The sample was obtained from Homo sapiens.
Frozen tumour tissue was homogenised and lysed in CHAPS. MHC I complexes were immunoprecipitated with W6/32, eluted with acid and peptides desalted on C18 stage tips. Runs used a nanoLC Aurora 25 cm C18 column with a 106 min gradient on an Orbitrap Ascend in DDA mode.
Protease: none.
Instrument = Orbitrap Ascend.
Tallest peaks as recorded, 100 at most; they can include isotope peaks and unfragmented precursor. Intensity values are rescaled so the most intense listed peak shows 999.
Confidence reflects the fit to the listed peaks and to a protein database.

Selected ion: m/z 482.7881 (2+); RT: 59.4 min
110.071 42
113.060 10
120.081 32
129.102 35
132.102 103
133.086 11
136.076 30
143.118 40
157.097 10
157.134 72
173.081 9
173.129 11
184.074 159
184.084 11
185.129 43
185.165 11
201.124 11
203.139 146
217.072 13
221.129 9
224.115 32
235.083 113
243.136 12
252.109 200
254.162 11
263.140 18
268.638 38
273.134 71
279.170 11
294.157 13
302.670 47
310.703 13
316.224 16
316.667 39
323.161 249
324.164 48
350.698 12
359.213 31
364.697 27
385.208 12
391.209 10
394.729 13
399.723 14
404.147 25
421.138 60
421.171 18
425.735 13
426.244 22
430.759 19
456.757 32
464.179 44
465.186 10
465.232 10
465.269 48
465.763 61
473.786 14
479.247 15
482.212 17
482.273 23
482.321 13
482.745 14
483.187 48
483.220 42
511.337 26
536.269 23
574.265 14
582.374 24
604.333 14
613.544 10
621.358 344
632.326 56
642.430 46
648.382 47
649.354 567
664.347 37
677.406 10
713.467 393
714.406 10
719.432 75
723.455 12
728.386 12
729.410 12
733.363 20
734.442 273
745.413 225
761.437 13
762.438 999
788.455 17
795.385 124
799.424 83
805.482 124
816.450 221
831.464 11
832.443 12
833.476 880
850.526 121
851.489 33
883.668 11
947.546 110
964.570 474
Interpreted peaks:
  110.071 Imm-H
  132.102 y1
  185.129 y2-H2O
  203.139 y2
  224.115 a2
  235.083 b2-NH3
  252.109 b2
  268.638 b5(2+)
  316.224 y3
  316.667 b6-NH3(2+)
  473.786 precursor-H2O(2+)
  479.247 b4
  536.269 b5
  621.358 a6
  632.326 b6-NH3
  642.430 y6
  649.354 b6
  713.467 y7
  734.442 a7
  745.413 b7-NH3
  762.438 b7
  805.482 a8
  816.450 b8-NH3
  833.476 b8
  850.526 y8
  964.570 precursor
Candidate: NHARGILAI, confident
Molecular formula: C42H73N15O11
Precursor mass error: +0.3 ppm
Explained intensity: 70%
Backbone bonds with an ion: 8 of 8
Observed mass: 963.562 Da
Residues the ladder does not order: none